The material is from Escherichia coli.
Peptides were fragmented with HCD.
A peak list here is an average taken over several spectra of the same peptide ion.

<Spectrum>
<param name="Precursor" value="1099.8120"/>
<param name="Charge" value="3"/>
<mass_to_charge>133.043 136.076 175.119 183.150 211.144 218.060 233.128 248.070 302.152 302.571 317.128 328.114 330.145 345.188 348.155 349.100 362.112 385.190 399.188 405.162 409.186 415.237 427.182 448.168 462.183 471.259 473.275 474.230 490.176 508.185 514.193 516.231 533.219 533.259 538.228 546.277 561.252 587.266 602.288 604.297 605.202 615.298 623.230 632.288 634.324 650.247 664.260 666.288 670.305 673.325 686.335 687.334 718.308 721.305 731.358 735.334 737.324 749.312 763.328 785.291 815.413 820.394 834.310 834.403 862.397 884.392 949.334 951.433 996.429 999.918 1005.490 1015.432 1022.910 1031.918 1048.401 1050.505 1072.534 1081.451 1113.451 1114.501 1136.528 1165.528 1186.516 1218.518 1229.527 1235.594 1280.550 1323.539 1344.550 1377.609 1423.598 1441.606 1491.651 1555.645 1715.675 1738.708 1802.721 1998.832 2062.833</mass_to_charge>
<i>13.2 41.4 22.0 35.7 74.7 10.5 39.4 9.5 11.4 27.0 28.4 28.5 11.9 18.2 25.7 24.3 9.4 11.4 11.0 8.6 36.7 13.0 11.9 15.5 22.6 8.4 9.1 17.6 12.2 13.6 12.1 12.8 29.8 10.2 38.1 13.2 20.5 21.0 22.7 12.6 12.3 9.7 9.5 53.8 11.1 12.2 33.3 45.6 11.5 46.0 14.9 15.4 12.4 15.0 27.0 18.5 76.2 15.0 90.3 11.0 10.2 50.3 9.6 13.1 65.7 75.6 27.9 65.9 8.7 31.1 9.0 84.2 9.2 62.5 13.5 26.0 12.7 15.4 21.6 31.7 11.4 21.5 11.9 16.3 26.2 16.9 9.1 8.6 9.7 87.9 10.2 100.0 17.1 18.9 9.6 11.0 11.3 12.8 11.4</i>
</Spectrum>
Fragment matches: {"y1+": 175.119, "y3+": 409.186, "y4+": 538.228, "y5+": 666.288, "y6+": 737.324, "y7+": 884.392, "y8+": 1015.432, "y9+": 1114.501, "y10+": 1229.527, "y11+": 1344.550, "y12+": 1441.606, "y12++": 721.305, "y13+": 1555.645, "y14+": 1715.675, "y15+": 1802.721, "y17+": 2062.833, "y17++": 1031.918, "y18++": 1113.451, "y20++": 1218.518, "b3+": 317.128, "b4+": 448.168, "b5+": 561.252, "b6+": 632.288, "b7+": 763.328, "b8+": 862.397, "b10+": 1072.534, "b11+": 1235.594, "y3-CH4SO+": 345.188, "y4-CH4SO+": 474.230, "y5-CH4SO+": 602.288, "y6-CH4SO+": 673.325, "y7-CH4SO+": 820.394, "y8-CH4SO+": 951.433, "y9-CH4SO+": 1050.505, "y10-CH4SO+": 1165.528, "y11-CH4SO+": 1280.550, "y12-CH4SO+": 1377.609, "y12-H2O+": 1423.598, "y13-CH4SO+": 1491.651, "y15-CH4SO+": 1738.708, "y17-CH4SO+": 1998.832, "y17-CH4SO++": 999.918, "y17-H2O++": 1022.910, "y18-CH4SO++": 1081.451, "y20-CH4SO++": 1186.516, "a5+": 533.259, "a6+": 604.297, "a7+": 735.334, "a8+": 834.403, "PL-CO internal": 183.150, "PL internal": 211.144, "GC[Carbamidomethyl] internal": 218.060, "SC[Carbamidomethyl] internal": 248.070, "AMV internal": 302.152, "PDD internal": 328.114, "PYS-H2O internal": 330.145, "PYS internal": 348.155, "GC[Carbamidomethyl]M internal": 349.100, "SC[Carbamidomethyl]N internal": 362.112, "C[Carbamidomethyl]ML internal": 405.162, "LAMV internal": 415.237, "PDDV internal": 427.182, "GC[Carbamidomethyl]ML internal": 462.183, "PLYP internal": 471.259, "VPLY internal": 473.275, "PYSC[Carbamidomethyl] internal": 508.185, "PLYPY internal": 634.324, "imm C(cam)": 133.043, "imm Y": 136.076}
Sequences that fit:
* VGC[Carbamidomethyl]MLAMVPLYPYSC[Carbamidomethyl]NPDDVMFAQESM[Oxidation]R, probability 0.99
Mods: carbamidomethylation on C3, carbamidomethylation on C15 and oxidation on M27
Formula: C141H217N35O44S6
Calculated mass: 3296.4143 Da
Cleavages seen: 22 of 27
Source protein: 6-phospho-beta-glucosidase BglA (bglA, Q46829)
Residues whose order the peaks leave open: V1-C3, P9-L10, P12-Y13, S26-M27